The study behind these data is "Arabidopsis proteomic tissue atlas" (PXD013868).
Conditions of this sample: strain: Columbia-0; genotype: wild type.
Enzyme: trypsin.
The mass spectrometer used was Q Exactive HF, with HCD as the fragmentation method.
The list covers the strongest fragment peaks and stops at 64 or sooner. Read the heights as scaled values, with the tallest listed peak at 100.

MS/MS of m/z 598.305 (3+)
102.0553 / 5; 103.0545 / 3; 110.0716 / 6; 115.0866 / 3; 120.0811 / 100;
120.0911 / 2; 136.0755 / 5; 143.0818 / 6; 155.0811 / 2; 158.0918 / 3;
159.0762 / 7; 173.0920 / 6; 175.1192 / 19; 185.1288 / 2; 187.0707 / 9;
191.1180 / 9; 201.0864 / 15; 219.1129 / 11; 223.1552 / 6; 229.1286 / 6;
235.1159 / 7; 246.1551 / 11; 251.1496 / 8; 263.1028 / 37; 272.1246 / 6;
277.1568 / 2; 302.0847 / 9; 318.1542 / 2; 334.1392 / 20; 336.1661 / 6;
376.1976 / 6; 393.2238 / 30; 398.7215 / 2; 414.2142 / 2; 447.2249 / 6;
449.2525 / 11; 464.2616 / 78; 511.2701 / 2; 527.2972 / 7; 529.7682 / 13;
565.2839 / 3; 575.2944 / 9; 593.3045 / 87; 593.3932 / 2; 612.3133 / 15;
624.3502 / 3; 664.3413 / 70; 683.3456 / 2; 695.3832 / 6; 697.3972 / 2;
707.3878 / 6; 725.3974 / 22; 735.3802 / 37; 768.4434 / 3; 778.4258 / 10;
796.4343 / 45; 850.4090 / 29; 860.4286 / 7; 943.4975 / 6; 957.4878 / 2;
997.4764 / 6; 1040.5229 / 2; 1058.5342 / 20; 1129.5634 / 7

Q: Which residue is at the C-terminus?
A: Arginine, R.

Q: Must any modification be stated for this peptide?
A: No, none.

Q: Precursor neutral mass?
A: 1791.893 Da; that is (m/z − 1.00728) times 3.

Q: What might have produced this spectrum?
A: TPHIYLAFDAAEAFAR
Confidence: 99%

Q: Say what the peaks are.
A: 102.06 -> imm E; 110.07 -> imm H; 115.09 -> internal AA-CO; 120.08 -> imm F; 136.08 -> imm Y; 143.08 -> internal AA; 158.09 -> y1-NH3; 159.08 -> internal DA-CO; 173.09 -> internal AE-CO; 175.12 -> y1; 185.13 -> internal LA; 187.07 -> internal DA; 191.12 -> internal AF-CO; 201.09 -> internal AE; 219.11 -> internal AF; 223.16 -> internal HI-CO; 229.13 -> y2-NH3; 246.16 -> y2; 251.15 -> internal HI; 263.10 -> internal FD; 272.12 -> internal AAE; 277.16 -> internal IY; 318.15 -> b3-H2O; 334.14 -> internal AFD; 336.17 -> b3; 376.20 -> y3-NH3; 393.22 -> y3; 398.72 -> b7++; 414.21 -> internal HIY; 447.22 -> internal LAFD; 449.25 -> b4; 464.26 -> y4; 511.27 -> internal PHIY; 527.30 -> internal HIYL; 529.77 -> b9++; 565.28 -> b10++; 575.29 -> y5-H2O; 593.30 -> y5; 612.31 -> b5; 624.35 -> internal PHIYL; 664.34 -> y6; 695.38 -> internal PHIYLA; 707.39 -> b6-H2O; 725.40 -> b6; 735.38 -> y7; 768.44 -> a7; 778.43 -> b7-H2O; 796.43 -> b7; 850.41 -> y8; 943.50 -> b8; 997.48 -> y9; 1040.52 -> b9-H2O; 1058.53 -> b9; 1129.56 -> b10

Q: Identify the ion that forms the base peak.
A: The identity of the m/z 120.0811 peak is imm F: the immonium ion of phenylalanine.